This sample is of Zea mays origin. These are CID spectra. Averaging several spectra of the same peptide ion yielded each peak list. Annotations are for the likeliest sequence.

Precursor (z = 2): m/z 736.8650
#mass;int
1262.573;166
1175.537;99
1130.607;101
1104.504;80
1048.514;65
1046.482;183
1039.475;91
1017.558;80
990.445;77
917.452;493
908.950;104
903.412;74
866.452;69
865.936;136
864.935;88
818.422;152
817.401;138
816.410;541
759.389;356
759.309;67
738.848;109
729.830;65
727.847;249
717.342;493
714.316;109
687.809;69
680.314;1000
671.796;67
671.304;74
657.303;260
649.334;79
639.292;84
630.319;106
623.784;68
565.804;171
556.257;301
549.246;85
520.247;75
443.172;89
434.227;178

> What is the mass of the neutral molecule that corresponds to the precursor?
Computed: 1471.715 Da. Method: (m/z − 1.00728) × 2.

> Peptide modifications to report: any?
No, none.

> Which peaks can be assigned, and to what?
680.314 y13++
816.410 y8
917.452 y9
759.389 y7
556.257 b5
657.303 b6
727.847 p-H2O++
1046.482 y10
434.227 y4
1262.573 y12
817.401 y8 iso1
714.316 b7
1175.537 y11
1039.475 b10
443.172 PSEE internal
549.246 y5
639.292 b6-H2O
671.304 y13-H2O++
671.796 y13-NH3++

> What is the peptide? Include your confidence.
LPSEETGPLDATSR (firm)

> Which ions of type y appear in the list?
y4, y5, y7, y8, y9, y10, y11, y12 and y13.

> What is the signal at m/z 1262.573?
m/z 1262.573 corresponds to y12, i.e. the last 12 residues (SEETGPLDATSR), charge 1+.